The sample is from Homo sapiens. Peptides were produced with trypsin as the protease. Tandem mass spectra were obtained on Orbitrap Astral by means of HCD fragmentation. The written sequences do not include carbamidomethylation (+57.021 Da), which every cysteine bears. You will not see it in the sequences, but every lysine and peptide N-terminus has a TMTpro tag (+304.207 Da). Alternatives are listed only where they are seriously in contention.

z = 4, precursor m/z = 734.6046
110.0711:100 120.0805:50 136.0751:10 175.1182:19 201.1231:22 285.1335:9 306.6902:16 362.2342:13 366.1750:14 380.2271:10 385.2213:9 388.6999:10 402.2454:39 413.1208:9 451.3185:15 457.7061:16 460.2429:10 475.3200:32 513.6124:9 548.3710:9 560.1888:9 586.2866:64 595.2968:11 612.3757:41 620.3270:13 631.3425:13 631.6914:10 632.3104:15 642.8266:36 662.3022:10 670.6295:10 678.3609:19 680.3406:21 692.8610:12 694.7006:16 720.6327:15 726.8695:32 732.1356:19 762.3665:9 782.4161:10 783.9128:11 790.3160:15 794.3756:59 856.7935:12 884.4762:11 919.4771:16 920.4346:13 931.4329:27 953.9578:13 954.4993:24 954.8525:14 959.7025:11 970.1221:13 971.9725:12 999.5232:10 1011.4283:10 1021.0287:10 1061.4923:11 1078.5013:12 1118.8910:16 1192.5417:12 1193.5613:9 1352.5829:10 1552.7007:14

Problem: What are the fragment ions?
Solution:
175.1182,y1 +R
402.2454,y3 +NL
680.3406,y5 +YD
794.3756,y6 +N
931.4329,y7 +H
1078.5013,y8 +F
1192.5417,y9 +N
1352.5829,y10 +C
1552.7007,y12 +SL
362.2342,b1 +G
475.3200,b2 +I
612.3757,b3 +H
306.6902,b3++
380.2271,b4++ +F
919.4771,b5 +C
460.2429,b5++
586.2866,b7++ +HD
642.8266,b8++ +L
385.2213,y3-NH3
457.7061,y7-NH3++
1061.4923,y8-NH3
726.8695,b10-H2O++
920.4346,b13-H2O++
201.1231,internal-SL
285.1335,internal-HF
366.1750,internal-HDL
413.1208,internal-CHD
560.1888,internal-FCHD
110.0711,imm. H
120.0805,imm. F
136.0751,imm. Y

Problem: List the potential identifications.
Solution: GIHFCHDLVSLCNFHNYDNLR - 0.99

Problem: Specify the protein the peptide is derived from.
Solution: Glutaminase kidney isoform, mitochondrial (GLS, O94925), residues 514 to 534.